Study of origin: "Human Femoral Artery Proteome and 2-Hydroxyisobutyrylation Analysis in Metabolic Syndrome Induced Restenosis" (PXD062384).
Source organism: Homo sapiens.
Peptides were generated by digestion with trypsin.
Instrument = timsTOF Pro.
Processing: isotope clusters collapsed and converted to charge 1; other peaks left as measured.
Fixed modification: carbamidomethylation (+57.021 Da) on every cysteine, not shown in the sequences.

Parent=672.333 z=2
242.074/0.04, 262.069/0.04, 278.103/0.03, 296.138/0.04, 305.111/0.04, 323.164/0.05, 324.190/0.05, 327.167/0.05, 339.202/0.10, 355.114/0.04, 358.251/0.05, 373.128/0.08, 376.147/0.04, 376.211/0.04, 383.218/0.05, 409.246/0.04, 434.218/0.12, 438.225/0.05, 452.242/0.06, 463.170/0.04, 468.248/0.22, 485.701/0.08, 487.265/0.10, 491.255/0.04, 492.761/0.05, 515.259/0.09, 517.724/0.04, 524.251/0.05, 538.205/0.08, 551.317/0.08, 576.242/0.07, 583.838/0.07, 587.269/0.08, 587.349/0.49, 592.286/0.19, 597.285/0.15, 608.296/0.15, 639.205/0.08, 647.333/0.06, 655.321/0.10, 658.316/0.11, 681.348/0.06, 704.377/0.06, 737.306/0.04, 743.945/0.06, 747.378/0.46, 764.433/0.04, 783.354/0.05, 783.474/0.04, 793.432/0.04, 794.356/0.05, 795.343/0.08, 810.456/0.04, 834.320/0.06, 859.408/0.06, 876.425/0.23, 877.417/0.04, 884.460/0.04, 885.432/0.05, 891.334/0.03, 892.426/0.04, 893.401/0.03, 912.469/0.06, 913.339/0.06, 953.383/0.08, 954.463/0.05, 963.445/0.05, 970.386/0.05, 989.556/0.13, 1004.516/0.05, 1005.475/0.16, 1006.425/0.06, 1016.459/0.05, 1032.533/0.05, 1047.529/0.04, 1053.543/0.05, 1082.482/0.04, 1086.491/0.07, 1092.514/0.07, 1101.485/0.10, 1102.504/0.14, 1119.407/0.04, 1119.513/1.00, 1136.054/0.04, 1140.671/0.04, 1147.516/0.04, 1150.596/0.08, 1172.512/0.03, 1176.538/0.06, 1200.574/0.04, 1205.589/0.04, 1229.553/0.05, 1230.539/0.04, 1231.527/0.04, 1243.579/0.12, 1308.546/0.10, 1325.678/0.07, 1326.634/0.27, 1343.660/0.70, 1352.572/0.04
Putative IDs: {"[+26.0157]-VVNEECPTITR": "fairly high"}
PTMs: an acetaldehyde adduct on the N-terminus | Intensity explained: 42% | Bonds covered: 5 of 10 | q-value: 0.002 | From protein: Adipocyte enhancer-binding protein 1 (AEBP1, Q8IUX7) | Residues: 576-586 | Taxon: Homo sapiens | Observed mass: 1342.651 Da | Order not shown by the fragments: V1-V2, P7-R11
Interpreted peaks: 587.35 is y5; 747.38 is y6; 876.43 is y7; 1005.48 is y8; 1119.51 is y9; 339.20 is b3; 468.25 is b4; 597.29 is b5; 859.41 is y7-17; 1101.49 is y9-18; 1102.50 is y9-17; 1200.57 is y10-18; 1343.66 is prec